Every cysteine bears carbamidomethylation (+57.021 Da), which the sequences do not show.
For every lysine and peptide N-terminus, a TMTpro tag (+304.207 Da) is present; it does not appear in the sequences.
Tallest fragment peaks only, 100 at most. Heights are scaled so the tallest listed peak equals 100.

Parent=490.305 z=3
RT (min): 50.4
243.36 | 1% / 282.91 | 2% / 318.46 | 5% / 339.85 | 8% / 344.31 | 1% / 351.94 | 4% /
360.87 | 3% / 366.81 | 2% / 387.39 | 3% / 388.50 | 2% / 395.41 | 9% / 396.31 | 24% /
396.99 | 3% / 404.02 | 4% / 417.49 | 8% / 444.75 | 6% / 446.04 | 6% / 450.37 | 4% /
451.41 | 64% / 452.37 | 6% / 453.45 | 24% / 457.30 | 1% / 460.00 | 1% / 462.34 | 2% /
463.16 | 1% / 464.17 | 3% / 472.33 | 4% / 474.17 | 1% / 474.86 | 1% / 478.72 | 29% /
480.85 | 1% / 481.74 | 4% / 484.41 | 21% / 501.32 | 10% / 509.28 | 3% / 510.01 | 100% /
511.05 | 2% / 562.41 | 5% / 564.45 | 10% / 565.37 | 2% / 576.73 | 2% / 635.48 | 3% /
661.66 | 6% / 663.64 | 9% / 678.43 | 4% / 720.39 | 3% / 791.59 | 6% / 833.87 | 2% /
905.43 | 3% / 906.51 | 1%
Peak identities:
y1 +K 451.41
y2 +L 564.45
b5 905.43
b5++ 453.45
b6++ +L 510.01
y4++ or b4++ 396.31
precursor-H2O+++ 484.41
y1 iso1 452.37
y2 iso1 565.37
b5 iso1 906.51
Peptide candidates:
  EFPINLK [likely]
  STGQINLK [unlikely]
  EFPLNLK [unlikely]
Neutral mass: 1467.893 Da

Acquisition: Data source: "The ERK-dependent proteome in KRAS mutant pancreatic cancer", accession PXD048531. Sample from Homo sapiens. Experimental condition: material: cultured cells; health: pancreatic ductal adenocarcinoma (KRAS mutant); extract: total peptides (global proteome); multiplexed conditions: SCH772984 1 uM vs vehicle (DMSO), 1 h and 24 h; fraction: 15. Protease used: trypsin. Setup: Orbitrap Fusion Lumos, CID. Fragment masses are of low resolution, good to about 0.5 m/z.